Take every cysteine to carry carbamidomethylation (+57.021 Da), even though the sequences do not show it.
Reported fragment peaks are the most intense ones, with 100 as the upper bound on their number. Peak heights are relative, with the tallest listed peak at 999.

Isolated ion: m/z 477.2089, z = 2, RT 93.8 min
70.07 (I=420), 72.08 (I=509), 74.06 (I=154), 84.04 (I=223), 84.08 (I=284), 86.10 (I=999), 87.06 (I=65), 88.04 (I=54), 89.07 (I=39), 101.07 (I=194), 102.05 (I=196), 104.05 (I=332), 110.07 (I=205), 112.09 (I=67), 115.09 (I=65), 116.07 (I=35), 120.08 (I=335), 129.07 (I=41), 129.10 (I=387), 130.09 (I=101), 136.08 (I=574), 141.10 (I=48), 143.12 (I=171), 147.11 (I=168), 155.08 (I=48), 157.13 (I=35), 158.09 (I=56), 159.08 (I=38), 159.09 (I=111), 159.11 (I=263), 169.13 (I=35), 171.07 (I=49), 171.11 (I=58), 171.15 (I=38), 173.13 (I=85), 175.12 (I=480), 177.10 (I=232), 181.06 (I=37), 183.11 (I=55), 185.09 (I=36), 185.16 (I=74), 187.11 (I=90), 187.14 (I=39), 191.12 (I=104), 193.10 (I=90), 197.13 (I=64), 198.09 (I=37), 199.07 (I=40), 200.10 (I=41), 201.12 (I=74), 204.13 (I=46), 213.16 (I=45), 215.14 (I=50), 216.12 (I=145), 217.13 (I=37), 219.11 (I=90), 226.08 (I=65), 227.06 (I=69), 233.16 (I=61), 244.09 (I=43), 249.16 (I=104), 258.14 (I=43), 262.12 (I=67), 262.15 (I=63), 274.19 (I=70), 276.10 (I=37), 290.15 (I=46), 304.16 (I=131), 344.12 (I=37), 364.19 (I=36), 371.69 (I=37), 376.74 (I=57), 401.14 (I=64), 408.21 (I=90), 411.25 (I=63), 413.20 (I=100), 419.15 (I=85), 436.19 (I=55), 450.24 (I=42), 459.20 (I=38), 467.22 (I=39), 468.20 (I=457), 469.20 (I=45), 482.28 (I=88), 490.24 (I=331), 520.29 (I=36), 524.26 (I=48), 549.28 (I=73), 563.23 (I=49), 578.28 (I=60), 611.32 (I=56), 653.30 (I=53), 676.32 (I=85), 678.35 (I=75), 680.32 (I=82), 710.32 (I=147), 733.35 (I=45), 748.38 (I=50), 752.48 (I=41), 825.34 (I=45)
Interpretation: QDGYWER
Estimated probability: 99%
Calculated mass: 952.4039 Da
Precursor error: -0.7 ppm
Bond coverage: 6 of 6
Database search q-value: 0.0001
Neutral mass: 952.403 Da
Annotation: {"y1": 175.12, "y2": 304.16, "y3": 490.24, "y4": 653.30, "y5": 710.32, "y6": 825.34, "b2": 244.09, "y1-NH3": 158.09, "b2-H2O": 226.08, "b2-NH3": 227.06, "a1": 101.07, "parent-H2O++": 468.20, "imm E-H2O": 84.04, "imm D": 88.04, "imm E": 102.05, "imm R-NH3": 112.09, "imm Y": 136.08, "imm W": 159.09}

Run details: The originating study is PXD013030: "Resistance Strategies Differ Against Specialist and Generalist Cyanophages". Proteins were proteolysed with trypsin. The mass spectrometer used was Q Exactive, with HCD as the fragmentation method.